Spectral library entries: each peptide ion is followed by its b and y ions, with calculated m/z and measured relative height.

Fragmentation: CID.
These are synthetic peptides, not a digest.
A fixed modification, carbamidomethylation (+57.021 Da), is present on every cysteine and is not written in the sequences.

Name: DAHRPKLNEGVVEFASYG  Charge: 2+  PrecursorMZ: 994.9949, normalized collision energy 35
324.13   20 (b3)
326.13   10 (y3)
397.17   10 (y4)
480.23   260 (b4)
531.28   20 (b9 2+)
544.24   60 (y5)
559.79   20 (b10 2+)
577.28   20 (b5)
609.32   30 (b11 2+)
658.86   40 (b12 2+)
673.28   50 (y6)
705.38   100 (b6)
706.86   30 (y13 2+)
723.38   130 (b13 2+)
755.38   20 (y14 2+)
772.35   70 (y7)
796.91   290 (b14 2+)
818.46   220 (b7)
832.43   430 (b15 2+)
833.43   250 (y15 2+)
871.42   30 (y8)
875.95   360 (b16 2+)
901.96   260 (y16 2+)
928.44   150 (y9)
932.51   70 (b8)
937.48   639 (y17 2+)
957.48   999 (b17 2+)
1057.48   10 (y10)
1061.55   160 (b9)
1118.57   50 (b10)
1171.53   20 (y11)
1217.64   250 (b11)
1284.61   30 (y12)
1316.71   280 (b12)
1412.71   10 (y13)
1445.75   200 (b13)
1509.76   130 (y14)
1592.82   20 (b14)
1663.86   20 (b15)
1665.86   30 (y15)

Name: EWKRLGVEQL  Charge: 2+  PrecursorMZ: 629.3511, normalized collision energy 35
260.16   88 (y2)
316.13   35 (b2)
385.72   18 (b6 2+)
389.20   53 (y3)
435.25   18 (b7 2+)
444.22   35 (b3)
471.79   123 (y8 2+)
488.27   70 (y4)
499.77   175 (b8 2+)
545.29   210 (y5)
563.80   999 (b9 2+)
564.83   473 (y9 2+)
600.33   123 (b4)
658.38   53 (y6)
713.41   70 (b5)
770.43   35 (b6)
814.48   210 (y7)
869.50   140 (b7)
942.57   123 (y8)
998.54   193 (b8)

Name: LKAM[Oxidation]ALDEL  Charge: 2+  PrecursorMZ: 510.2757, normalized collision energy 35
242.19   200 (b2)
261.14   100 (y2)
313.22   30 (b3)
322.69   10 (b6 2+)
376.17   420 (y3)
380.21   150 (b7 2+)
444.73   909 (b8 2+)
453.73   50 (y8 2+)
460.26   310 (b4)
489.26   200 (y4)
531.30   150 (b5)
560.29   240 (y5)
644.38   959 (b6)
707.33   40 (y6)
759.41   569 (b7)
778.37   430 (y7)
888.45   999 (b8)
906.46   70 (y8)

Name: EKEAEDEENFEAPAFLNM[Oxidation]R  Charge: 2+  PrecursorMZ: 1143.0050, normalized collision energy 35
387.19   20 (b3)
436.20   60 (y3)
458.22   10 (b4)
549.28   100 (y4)
587.27   20 (b5)
696.35   110 (y5)
702.29   100 (b6)
767.39   30 (y6)
795.33   30 (b14 2+)
831.34   40 (b7)
864.44   999 (y7)
925.41   20 (b16 2+)
935.48   500 (y8)
960.38   70 (b8)
982.43   10 (b17 2+)
1014.44   20 (y17 2+)
1064.52   210 (y9)
1074.42   60 (b9)
1078.48   90 (y18 2+)
1211.59   120 (y10)
1221.49   80 (b10)
1325.63   160 (y11)
1350.53   220 (b11)
1421.57   400 (b12)
1454.67   90 (y12)
1583.72   180 (y13)
1589.66   50 (b14)
1698.74   70 (y14)
1736.73   40 (b15)
1827.79   20 (y15)
1849.81   40 (b16)
1898.82   30 (y16)
1963.86   10 (b17)